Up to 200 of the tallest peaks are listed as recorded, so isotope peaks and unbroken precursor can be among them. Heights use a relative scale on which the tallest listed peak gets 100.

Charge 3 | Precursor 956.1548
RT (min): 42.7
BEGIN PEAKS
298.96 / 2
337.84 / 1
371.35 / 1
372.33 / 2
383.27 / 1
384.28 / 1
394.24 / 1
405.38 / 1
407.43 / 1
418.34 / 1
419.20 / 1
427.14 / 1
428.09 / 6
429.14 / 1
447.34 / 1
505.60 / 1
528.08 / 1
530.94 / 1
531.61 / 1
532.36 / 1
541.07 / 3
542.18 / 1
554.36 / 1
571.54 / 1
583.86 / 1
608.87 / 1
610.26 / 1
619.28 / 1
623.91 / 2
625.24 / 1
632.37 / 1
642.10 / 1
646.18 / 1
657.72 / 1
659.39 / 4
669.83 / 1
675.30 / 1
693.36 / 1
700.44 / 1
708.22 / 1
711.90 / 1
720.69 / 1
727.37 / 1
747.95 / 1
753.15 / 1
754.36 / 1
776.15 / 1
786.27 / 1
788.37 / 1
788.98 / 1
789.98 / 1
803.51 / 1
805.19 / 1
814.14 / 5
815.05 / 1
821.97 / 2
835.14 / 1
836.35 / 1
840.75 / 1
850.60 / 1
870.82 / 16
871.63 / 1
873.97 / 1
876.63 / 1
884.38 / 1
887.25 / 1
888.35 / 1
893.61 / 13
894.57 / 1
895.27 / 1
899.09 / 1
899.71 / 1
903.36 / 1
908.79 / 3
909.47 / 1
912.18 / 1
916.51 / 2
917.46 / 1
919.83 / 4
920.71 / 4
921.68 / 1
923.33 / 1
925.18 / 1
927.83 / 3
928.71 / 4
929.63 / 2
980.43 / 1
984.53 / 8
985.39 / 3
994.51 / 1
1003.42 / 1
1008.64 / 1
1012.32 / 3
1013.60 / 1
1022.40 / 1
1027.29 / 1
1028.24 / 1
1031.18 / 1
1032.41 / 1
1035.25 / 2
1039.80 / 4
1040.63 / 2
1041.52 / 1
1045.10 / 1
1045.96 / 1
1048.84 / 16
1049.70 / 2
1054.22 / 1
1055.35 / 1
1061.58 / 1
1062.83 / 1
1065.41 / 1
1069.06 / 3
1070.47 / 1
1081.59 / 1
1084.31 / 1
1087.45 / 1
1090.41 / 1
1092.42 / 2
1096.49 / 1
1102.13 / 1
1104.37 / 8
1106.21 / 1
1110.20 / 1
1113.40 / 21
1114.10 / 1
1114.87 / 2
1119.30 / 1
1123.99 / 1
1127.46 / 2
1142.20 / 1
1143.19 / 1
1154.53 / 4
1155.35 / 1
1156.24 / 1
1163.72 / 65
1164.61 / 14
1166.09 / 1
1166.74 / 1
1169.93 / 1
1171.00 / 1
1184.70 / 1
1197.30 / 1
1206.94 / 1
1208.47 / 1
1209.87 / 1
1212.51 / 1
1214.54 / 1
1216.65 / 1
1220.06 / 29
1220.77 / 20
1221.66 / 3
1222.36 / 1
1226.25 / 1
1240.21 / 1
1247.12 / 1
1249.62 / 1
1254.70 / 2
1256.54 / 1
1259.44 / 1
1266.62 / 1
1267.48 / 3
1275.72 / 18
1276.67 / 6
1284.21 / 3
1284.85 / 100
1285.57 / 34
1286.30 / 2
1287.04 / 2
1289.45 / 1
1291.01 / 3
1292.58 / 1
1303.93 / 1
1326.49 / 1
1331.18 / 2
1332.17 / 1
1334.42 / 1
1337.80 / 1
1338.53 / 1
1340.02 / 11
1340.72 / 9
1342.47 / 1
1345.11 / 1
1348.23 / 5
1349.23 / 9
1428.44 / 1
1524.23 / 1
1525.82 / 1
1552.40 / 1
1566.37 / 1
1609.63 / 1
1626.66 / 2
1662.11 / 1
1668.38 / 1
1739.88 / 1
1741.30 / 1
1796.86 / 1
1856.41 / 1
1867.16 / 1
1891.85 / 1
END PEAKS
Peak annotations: 298.96 is b2 | 428.09 is b3 | 429.14 is b3 isotope | 541.07 is b4 | 542.18 is b4 isotope | 659.39 is y5 | 870.82 is y14++ | 893.61 is y22-H2O+++ | 927.83 is y15++ | 984.53 is y16++ or a8 | 1012.32 is b8 | 1048.84 is y17++ | 1113.40 is y18++ | 1127.46 is b9 | 1154.53 is y19-H2O++ | 1163.72 is y19++ | 1220.06 is y20++ | 1275.72 is y21-H2O++ | 1284.85 is y21++ | 1340.02 is y22-H2O++ or y22-NH3++ | 1626.66 is y13
Candidates, best first:
- [Carbamidomethyl]-IQEITEQLDITTSEYEKEKLNER (probable)
Mods: carbamidomethylation on the N-terminus | Chemical formula: C122H200N32O47 | Calculated monoisotopic mass: 2865.4244 Da | Protein match: 60 kDa heat shock protein, mitochondrial (Hspd1, P63038) | Organism: Mus musculus | Observed mass: 2865.443 Da | Residues whose order the peaks leave open: I1-Q2, Q7-L8, T11-E18, K19-R23

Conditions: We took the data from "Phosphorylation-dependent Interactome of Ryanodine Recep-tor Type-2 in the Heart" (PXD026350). Origin (species): Mus musculus. Recorded for this sample: material: heart ventricle lysate. Protein digestion was performed with trypsin. Peptides were fragmented with CID and the spectra were recorded on LTQ Orbitrap Discovery. Low-resolution MS/MS; allow 0.5 m/z on fragment masses.